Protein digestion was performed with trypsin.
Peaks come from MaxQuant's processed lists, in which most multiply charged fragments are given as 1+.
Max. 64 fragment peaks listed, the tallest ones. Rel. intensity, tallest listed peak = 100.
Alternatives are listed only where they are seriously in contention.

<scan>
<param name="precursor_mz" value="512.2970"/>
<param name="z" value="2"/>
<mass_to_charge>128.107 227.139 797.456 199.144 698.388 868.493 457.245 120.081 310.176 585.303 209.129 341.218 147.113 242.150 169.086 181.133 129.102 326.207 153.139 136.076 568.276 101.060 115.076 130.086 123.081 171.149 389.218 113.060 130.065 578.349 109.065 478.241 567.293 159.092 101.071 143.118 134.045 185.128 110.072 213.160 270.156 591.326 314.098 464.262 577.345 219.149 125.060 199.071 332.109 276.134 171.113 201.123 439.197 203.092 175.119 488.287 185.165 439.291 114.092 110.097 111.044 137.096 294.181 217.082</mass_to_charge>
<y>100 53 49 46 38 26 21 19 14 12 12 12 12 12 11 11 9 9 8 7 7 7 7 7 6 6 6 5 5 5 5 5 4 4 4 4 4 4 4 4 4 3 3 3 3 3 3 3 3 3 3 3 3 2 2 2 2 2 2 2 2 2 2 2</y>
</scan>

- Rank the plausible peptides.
  [Acetyl]-LAVLQFYK (high, 85%)

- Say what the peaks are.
  a1 at 128.107 | b2 at 227.139 | y6 at 797.456 | a2 at 199.144 | y5 at 698.388 | y7 at 868.493 | y3 at 457.245 | immonium F at 120.081 | y2 at 310.176 | y4 at 585.303 | b2-18 at 209.129 | VLQ internal at 341.218 | y1 at 147.113 | LQ internal at 242.150 | y1-18 at 129.102 | b3 at 326.207 | immonium Y at 136.076 | y4-17 at 568.276 | y1-17 at 130.086 | LQF internal at 389.218 | y4-18 at 567.293 | immonium Q at 101.071 | AV-28 internal at 143.118 | VL internal at 213.160 | QF internal at 276.134 | AV internal at 171.113 | QFY internal at 439.197 | VLQF internal at 488.287 | VL-28 internal at 185.165 | b4 at 439.291